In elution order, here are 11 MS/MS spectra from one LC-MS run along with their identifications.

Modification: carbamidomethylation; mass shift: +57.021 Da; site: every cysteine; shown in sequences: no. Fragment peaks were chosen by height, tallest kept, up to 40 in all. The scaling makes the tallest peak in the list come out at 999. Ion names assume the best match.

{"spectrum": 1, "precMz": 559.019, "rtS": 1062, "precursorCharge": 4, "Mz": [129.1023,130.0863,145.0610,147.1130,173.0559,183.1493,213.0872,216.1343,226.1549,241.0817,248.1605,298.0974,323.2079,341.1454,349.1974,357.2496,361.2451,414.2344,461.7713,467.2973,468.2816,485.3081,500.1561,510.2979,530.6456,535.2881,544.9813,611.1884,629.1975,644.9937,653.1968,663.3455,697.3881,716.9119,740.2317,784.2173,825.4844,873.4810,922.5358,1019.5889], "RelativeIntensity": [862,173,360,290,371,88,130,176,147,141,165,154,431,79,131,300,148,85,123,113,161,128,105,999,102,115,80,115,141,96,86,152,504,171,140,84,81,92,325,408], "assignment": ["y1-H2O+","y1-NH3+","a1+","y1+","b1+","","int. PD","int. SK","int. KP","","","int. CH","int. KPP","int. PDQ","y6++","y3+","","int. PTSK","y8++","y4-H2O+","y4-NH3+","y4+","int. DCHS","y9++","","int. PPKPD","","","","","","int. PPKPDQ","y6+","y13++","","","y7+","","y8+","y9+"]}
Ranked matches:
  [Carbamyl]-EEDCHSPTSKPPKPDQPLK, 99%
Source protein: Eukaryotic translation initiation factor 4B (EIF4B, P23588)

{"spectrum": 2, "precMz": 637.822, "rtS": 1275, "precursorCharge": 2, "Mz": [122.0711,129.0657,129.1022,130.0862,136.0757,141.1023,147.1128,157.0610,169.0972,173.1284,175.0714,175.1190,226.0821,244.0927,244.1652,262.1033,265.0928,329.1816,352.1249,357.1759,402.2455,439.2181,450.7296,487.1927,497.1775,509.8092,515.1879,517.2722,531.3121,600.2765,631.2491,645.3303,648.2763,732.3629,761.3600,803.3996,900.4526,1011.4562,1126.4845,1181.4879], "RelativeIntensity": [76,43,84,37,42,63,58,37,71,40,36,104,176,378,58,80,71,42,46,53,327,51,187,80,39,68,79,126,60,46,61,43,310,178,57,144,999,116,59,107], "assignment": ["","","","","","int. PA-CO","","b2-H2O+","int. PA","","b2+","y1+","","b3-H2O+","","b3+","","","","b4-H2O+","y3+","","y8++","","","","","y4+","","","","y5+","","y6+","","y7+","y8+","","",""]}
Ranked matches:
  SSSLPASQN[Deamidated]NLR, 98%
Source protein: ADP-ribosylation factor-like protein 2-binding protein (ARL2BP, Q9Y2Y0)

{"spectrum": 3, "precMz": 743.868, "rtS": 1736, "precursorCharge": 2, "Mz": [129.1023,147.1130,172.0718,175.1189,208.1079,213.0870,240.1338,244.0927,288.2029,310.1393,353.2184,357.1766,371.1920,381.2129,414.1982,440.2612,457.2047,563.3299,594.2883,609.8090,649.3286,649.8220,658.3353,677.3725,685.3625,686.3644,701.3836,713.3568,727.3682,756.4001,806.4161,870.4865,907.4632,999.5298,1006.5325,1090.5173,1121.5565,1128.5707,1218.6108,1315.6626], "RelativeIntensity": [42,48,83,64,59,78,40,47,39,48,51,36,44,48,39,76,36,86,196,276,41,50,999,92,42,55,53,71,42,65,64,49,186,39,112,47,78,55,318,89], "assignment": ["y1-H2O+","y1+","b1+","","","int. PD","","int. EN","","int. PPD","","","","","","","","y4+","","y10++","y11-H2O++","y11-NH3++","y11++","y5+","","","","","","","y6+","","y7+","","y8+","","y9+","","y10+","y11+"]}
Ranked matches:
  [Carbamyl]-QPPDVTENPYRK, 99%
Source protein: CWF19-like protein 1 (CWF19L1, Q69YN2)

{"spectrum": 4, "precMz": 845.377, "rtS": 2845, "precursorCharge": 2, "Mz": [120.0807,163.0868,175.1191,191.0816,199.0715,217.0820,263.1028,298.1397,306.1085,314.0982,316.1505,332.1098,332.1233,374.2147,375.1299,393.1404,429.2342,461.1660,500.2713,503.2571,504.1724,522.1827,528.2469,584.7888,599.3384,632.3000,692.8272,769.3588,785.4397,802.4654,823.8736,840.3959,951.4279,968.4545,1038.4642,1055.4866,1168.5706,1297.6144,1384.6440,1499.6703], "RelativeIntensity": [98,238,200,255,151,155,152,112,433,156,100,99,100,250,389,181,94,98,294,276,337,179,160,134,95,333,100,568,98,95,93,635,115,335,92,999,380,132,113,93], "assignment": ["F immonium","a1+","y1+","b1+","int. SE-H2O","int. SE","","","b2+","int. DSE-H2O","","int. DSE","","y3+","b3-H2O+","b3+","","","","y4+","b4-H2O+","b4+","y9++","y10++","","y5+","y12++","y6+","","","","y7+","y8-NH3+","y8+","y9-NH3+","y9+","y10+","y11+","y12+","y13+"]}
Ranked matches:
  [Carbamyl]-FDSELSQAHEEAQR, 99%
Source protein: Unconventional myosin-XVIIIa (MYO18A, Q92614)

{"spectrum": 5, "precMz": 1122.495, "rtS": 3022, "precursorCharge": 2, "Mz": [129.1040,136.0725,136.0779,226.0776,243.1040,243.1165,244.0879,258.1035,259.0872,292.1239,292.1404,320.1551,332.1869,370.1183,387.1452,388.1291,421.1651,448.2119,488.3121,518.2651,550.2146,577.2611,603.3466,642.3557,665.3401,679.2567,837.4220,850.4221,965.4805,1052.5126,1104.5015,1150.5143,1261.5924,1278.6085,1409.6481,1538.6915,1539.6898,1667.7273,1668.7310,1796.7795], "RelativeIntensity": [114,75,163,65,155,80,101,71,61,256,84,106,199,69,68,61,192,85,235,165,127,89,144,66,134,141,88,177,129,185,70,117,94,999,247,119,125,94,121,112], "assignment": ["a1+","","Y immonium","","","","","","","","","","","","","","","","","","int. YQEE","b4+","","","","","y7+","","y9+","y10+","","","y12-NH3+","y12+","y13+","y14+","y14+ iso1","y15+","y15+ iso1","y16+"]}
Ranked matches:
  [Carbamyl]-IYQEEEMPESGAGSEFNRK, 99%
Source protein: General transcription factor IIF subunit 1 (GTF2F1, P35269)

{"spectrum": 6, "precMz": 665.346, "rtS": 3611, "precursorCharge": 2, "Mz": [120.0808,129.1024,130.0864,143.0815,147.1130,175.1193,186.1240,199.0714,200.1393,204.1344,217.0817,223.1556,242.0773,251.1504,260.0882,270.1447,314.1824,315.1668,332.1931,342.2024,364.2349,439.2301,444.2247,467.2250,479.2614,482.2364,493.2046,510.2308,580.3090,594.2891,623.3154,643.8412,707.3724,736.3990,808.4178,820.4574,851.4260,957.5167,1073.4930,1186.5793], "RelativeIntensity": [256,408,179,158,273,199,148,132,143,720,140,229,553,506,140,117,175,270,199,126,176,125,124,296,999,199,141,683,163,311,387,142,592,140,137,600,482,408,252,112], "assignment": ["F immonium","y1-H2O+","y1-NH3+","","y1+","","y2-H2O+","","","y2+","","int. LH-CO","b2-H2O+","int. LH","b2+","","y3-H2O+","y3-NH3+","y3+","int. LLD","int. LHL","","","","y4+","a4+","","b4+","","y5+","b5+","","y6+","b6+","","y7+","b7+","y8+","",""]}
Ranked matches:
  [Carbamyl]-SELHLLDFQGK, 99%
Source protein: Probable U3 small nucleolar RNA-associated protein 11 (UTP11, Q9Y3A2)

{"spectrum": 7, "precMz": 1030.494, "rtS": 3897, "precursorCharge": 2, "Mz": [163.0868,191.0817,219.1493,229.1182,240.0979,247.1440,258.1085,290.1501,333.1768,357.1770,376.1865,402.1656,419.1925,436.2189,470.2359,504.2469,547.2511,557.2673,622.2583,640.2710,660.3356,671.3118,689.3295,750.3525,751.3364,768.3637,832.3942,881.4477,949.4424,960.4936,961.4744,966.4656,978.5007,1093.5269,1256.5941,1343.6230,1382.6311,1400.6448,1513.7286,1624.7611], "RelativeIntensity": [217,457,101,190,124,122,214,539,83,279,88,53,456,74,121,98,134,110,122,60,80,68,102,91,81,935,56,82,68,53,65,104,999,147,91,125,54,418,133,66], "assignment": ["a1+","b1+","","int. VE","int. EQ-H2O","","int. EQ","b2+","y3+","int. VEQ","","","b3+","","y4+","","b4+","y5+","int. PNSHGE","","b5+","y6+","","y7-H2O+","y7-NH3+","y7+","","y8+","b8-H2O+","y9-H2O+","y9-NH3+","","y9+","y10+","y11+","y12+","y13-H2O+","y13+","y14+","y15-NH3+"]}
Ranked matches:
  [Carbamyl]-FVEQLGSYDPLPNSHGEK, 99%
Source protein: Small ribosomal subunit protein bS16m (MRPS16, Q9Y3D3)

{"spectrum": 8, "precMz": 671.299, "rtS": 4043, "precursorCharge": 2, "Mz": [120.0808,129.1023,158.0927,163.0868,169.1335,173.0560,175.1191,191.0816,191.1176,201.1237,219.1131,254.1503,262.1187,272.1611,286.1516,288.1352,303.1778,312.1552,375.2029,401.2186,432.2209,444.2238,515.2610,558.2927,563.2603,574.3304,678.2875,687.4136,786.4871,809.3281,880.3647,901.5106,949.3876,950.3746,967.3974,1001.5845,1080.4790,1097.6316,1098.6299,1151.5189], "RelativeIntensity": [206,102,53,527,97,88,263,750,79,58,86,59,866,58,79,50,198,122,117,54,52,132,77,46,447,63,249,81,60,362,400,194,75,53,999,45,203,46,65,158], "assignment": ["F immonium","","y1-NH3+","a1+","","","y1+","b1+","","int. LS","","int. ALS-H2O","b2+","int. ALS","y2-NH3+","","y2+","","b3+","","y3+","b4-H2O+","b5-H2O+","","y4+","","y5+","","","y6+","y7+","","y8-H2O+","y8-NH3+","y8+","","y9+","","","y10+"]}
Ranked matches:
  [Carbamyl]-FALSAMDMEQR, 99%
Source protein: Glutaminase kidney isoform, mitochondrial (GLS, O94925)

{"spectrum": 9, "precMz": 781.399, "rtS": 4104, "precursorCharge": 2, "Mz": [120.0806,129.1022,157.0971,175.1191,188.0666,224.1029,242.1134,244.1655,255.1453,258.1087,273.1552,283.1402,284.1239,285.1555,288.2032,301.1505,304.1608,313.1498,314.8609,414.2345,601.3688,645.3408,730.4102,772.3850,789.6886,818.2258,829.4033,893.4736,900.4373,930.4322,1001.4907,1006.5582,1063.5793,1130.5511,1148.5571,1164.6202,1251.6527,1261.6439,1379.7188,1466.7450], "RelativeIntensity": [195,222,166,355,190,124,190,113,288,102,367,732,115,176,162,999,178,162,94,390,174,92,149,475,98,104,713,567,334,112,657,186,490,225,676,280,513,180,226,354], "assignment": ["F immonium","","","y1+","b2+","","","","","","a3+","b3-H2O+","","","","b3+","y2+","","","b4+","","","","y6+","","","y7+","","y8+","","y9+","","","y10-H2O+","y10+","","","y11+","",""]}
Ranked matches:
  [Carbamyl]-GSLLFTAGPLEEER, 99%
Source protein: Biliverdin reductase A (BLVRA, P53004)

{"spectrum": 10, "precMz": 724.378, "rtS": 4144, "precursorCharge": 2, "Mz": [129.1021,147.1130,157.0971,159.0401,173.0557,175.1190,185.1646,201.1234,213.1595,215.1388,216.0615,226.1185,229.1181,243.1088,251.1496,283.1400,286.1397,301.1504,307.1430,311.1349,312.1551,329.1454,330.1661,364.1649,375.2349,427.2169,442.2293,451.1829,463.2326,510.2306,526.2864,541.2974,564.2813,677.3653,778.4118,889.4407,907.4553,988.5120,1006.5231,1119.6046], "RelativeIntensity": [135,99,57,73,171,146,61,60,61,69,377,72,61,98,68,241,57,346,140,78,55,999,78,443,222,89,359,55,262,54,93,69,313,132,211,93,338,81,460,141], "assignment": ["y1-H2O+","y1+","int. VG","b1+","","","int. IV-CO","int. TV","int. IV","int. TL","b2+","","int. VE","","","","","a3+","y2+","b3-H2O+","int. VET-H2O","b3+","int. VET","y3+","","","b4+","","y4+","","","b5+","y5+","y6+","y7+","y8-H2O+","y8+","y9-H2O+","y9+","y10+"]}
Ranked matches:
  [Carbamyl]-DGLIVETLTVGCK, 99%
Source protein: Zinc finger MYND domain-containing protein 11 (ZMYND11, Q15326)

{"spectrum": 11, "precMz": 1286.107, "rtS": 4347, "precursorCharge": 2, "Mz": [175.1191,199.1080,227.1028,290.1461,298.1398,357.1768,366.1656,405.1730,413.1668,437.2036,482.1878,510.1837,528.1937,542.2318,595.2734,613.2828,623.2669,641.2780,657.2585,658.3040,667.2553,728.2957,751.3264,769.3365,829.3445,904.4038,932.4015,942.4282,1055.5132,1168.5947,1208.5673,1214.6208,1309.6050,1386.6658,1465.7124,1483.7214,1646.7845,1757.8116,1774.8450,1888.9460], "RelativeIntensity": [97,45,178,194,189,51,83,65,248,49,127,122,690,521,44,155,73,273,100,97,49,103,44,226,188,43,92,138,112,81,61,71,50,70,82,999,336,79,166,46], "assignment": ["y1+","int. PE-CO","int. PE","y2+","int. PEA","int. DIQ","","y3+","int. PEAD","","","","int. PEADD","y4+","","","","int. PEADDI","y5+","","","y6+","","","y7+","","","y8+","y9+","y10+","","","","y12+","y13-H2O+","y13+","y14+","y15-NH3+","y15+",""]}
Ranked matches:
  [Carbamyl]-LPEADDIQYPSMLLLTADHDDR, 99%
Source protein: Prolyl endopeptidase (PREP, P48147)

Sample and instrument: Source species: Homo sapiens. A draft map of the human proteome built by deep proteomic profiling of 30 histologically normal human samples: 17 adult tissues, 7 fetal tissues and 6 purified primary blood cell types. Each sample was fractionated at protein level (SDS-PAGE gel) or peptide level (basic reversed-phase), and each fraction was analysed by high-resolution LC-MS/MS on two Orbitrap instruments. Recorded for this sample: clinical group: histologically normal; time: adult; material: CD4+ T cells; extract: basic reversed-phase peptide fractionation; method: basic reversed-phase fractionation, LTQ Orbitrap Elite; fraction: 11. The sample was digested using trypsin. Precursor fragmentation: HCD.